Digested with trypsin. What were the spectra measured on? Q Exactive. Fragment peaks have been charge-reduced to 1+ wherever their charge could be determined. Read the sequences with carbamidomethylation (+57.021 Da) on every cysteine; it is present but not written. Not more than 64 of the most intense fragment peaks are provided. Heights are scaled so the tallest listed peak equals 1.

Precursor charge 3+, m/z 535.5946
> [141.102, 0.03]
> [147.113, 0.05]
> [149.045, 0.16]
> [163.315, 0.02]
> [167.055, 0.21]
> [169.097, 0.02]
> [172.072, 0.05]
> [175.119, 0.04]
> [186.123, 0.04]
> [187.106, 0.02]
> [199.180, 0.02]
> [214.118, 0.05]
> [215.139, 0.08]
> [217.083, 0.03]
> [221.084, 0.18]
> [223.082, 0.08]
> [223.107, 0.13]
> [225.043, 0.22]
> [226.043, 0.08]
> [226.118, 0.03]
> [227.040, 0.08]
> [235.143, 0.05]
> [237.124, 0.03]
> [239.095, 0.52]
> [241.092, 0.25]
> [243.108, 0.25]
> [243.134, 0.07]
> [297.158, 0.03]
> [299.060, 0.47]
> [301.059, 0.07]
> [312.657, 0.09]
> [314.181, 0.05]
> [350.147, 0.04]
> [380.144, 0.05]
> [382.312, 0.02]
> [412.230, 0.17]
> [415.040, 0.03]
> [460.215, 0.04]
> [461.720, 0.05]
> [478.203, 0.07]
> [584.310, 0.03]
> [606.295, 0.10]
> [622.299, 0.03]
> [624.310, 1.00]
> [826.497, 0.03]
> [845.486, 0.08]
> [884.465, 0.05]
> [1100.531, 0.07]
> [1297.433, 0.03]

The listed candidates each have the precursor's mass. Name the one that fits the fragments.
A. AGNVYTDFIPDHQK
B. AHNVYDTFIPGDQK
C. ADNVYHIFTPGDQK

A, sequence AGNVYTDFIPDHQK.

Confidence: near certain
Identified fragments:
mz,ion
147.113,y(1)
412.230,y(3)
624.310,y(5)
312.657,y(5)++
884.465,y(7)
1100.531,y(9)
243.108,b(3)
606.295,b(6)
350.147,internal PDH
380.144,internal YTD
478.203,internal PDHQ